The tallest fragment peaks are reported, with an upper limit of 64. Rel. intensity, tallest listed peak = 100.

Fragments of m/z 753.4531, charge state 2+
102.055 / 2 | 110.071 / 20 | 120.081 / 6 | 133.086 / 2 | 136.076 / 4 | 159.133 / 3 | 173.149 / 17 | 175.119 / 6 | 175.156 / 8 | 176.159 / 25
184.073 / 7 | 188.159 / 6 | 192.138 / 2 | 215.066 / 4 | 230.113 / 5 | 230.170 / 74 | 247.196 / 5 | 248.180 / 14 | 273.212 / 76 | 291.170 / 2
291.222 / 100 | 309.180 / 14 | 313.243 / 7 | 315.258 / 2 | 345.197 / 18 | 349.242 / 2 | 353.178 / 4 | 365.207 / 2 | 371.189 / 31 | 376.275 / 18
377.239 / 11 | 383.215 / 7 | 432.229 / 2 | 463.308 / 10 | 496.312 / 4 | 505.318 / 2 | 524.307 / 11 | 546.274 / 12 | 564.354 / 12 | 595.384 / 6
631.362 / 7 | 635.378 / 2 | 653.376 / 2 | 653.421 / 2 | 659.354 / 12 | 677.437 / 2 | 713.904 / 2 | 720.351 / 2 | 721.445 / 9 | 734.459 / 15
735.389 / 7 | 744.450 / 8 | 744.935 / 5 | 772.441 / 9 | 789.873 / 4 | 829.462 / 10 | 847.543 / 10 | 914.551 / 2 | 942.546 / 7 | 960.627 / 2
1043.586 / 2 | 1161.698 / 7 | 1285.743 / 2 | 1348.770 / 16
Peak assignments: 230.170 is cleaved tag, 345.197 is b1, 376.275 is y1, 432.229 is b2, 463.308 is y2, 546.274 is b3, 564.354 is y3, 631.362 is a4, 659.354 is b4, 677.437 is y4, 734.459 is y5, 744.450 is precursor-H2O 2+, 744.935 is precursor-NH3 2+, 772.441 is b5, 829.462 is b6, 847.543 is y6, 914.551 is a7, 942.546 is b7, 960.627 is y7, 1043.586 is b8, 1161.698 is y9
Possible sequences:
1) [TMT6plex]-DSNILGITSK[TMT6plex] (confidence 0.99)
Molecular formula: C60[13C]8H118N14[15N]2O21
Monoisotopic mass: 1504.8867 Da
Mass error: +3.3 ppm
Protein: Proline--tRNA ligase (proRS, Q8I5R7)
Location: 248-257
Species: Plasmodium falciparum
Order not shown by the fragments: none

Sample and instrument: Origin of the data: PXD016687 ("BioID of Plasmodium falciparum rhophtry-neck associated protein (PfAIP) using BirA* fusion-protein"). The sample was obtained from Plasmodium falciparum. Sample details: material: schizont-infected erythrocytes; genotype: PfAIP-2xFKBP-GFP with mCherry-FRB-BirA* ligase; extract: streptavidin enrichment of biotinylated proteins; method: TMT labelling, nanoLC-MS/MS Q Exactive Plus, positive DDA; mixed samples: rapalog-treated and untreated. Proteins were proteolysed with trypsin.